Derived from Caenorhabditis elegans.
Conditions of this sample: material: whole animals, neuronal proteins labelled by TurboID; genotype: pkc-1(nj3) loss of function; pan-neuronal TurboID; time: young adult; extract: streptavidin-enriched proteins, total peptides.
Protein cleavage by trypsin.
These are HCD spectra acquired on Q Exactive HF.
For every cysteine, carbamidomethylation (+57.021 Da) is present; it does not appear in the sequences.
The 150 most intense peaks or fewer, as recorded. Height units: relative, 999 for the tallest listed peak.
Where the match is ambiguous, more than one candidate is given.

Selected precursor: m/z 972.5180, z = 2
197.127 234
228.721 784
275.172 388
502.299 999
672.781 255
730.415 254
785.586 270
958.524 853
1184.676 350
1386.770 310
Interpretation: ITENTNSLLDILDGAVQK
Certainty: probable
Mods: none; Elemental formula: C83H142N22O31; Calculated mass: 1943.0211 Da; Mass error: +0.2 ppm; Intensity explained: 58%; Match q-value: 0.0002; Protein: Perilipin-1 homolog (plin-1, A8WHP8); Organism: Caenorhabditis elegans; Precursor neutral mass: 1943.021 Da; Order not fixed by the main ion series: I1-L9, D10-I11, L12-D13, G14-V16, Q17-K18
Peak identities: b2-18 = 197.13; y2 = 275.17; y5 = 502.30; y7 = 730.42; y9 = 958.52